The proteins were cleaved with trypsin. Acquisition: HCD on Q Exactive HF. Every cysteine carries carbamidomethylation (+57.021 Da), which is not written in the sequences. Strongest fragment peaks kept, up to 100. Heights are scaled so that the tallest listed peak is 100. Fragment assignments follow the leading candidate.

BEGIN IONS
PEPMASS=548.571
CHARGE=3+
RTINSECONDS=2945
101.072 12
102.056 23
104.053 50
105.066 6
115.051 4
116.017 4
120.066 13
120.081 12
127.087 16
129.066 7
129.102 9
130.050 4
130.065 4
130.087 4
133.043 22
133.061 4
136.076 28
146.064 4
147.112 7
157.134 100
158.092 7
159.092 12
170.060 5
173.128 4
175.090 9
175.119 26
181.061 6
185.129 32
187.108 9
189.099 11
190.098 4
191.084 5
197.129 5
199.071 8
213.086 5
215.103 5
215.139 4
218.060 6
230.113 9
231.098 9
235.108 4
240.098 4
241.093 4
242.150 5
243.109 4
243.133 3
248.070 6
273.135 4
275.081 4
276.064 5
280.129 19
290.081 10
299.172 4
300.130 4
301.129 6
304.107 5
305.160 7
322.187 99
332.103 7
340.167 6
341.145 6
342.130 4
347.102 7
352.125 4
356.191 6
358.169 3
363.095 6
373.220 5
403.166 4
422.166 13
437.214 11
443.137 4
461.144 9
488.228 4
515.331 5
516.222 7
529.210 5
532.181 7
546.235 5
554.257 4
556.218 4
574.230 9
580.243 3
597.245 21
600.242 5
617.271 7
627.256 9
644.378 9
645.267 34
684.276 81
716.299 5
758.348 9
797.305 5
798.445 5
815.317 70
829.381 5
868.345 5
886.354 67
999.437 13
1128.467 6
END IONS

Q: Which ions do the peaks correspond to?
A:
175.119 y1 +R
322.187 y2 +F
437.214 y3 +D
597.245 y4 +C
684.276 y5 +S
815.317 y6 +M
886.354 y7 +A
999.437 y8 +L
185.129 b2 +AL
242.150 b3 +G
299.172 b4 +G
356.191 b5 +G
516.222 b6 +C
645.267 b7 +E
758.348 b8 +L
829.381 b9 +A
158.092 y1-NH3
305.160 y2-NH3
797.305 y6-H2O
868.345 y7-H2O
627.256 b7-H2O
157.134 a2
488.228 a6
617.271 a7
115.051 int(GG)
215.139 int(EL-CO)
218.060 int(GC)
243.133 int(EL)
248.070 int(SC)
275.081 int(GGC)
276.064 int(CD)
290.081 int(CE)
332.103 int(GGGC)
347.102 int(GCE)
363.095 int(SCD)
403.166 int(CEL)
102.056 E immonium
104.053 M immonium
120.081 F immonium
133.043 C(cam) immonium

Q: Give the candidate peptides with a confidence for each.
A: ALGGGCELAMSCDFR, probability 0.99